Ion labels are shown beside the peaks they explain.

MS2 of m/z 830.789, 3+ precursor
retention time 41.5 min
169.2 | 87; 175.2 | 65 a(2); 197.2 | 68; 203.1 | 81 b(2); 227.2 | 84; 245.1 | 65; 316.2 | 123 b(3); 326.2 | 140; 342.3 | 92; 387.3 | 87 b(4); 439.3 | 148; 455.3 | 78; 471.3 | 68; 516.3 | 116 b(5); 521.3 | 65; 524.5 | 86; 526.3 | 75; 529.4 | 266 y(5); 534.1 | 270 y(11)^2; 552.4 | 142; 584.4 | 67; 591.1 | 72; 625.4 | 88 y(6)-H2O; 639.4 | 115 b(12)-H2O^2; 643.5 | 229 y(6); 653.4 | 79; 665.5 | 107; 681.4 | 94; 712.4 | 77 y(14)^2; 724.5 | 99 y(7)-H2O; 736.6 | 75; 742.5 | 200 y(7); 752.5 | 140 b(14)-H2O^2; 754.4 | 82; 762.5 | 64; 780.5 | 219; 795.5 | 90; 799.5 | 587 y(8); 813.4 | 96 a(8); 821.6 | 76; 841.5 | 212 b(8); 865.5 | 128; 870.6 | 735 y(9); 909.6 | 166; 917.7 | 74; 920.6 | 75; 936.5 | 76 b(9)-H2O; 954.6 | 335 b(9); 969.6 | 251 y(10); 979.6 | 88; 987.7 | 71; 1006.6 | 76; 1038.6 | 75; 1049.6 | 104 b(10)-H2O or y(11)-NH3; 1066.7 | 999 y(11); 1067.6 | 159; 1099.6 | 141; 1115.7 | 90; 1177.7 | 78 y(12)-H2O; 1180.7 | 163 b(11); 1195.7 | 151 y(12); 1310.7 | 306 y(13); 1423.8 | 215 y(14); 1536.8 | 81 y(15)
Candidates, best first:
1. AMLAEPEVLLLDEPVAGVNPTLAK (prob. 99%)
Modified residues: none | Elemental formula: C112H188N26O35S | Theoretical neutral mass: 2489.3451 Da | Explained intensity: 65% | Backbone bonds with an ion: 16 of 23 | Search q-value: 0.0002 | Measured neutral mass: 2489.345 Da | Residues the ladder does not order: A1-M2, P6-V8, P20-K24

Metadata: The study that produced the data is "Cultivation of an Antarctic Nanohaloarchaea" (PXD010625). Experimental condition: run type: fraction series; organism: Candidatus Nanohaloarchaeum antarcticus with Halorubrum lacusprofundi (enrichment co-culture); material: cells (whole cell protein extract); extract: SDS-PAGE gel slice, in-gel trypsin digest; fraction: gel slice below 52 kDa. Peptides were produced with trypsin as the protease. Data acquired on Orbitrap Fusion Lumos. MS2 resolution: low (0.5 m/z tolerance).